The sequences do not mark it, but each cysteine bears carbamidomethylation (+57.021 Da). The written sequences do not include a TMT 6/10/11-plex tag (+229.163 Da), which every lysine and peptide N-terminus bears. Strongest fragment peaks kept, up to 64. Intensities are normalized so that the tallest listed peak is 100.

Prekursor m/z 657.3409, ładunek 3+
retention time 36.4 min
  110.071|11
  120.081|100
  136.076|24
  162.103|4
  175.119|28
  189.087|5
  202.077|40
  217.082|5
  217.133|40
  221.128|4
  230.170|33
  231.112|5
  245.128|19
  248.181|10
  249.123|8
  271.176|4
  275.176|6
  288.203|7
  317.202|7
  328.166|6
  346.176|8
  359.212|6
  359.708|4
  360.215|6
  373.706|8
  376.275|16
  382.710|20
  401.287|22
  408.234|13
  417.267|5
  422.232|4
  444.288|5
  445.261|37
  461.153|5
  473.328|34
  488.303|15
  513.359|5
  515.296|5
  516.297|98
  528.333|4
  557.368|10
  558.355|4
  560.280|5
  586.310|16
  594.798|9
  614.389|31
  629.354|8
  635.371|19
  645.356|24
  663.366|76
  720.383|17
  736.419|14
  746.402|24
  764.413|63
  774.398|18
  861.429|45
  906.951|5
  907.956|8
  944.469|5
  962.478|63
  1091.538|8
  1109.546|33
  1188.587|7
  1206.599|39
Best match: SQAFTPFTSEEDIIR
Chance of being right: 99%
Modified residues: only the fixed ones
Elemental formula: C85[13C]4H137N20[15N]O29
Calculated monoisotopic mass: 1968.9996 Da
Share of listed intensity explained: 73%
Bond coverage: 13 of 14
Measured neutral mass: 1969.001 Da
Order taken from the database: E11-D12
Fragment annotation: imm F 120.081, b3 516.297, b4 663.366, b5 764.413, y8 962.478, y7 861.429, internal-PF-28 217.133, y10 1206.599, b2 445.261, tag ion 230.170, y9 1109.546, y1 175.119, y5 645.356, b5-18 746.402, y3 401.287, a4 635.371, internal-PF 245.128, y6 774.398, a3 488.303, a5 736.419, y10-18^2 594.798, internal-FTP 346.176, internal-FT 249.123, y9-18 1091.538, y10-18 1188.587, b1 317.202, y2 288.203, internal-FTP-18 328.166, y8-18 944.469, internal-TS 189.087, internal-FT-18 231.112, internal-SEED 461.153, internal-SE 217.082, a2 417.267, internal-FT-28 221.128, y2-17 271.176

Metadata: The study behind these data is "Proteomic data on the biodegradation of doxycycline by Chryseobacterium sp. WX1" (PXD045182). The sample was obtained from Chryseobacterium sp. P567. Sample conditions: strain: WX1; material: cells; time: 24 h; medium: doxycycline degradation medium. The proteins underwent trypsin digestion. The spectra come from Orbitrap Exploris 480, and fragmentation was by HCD.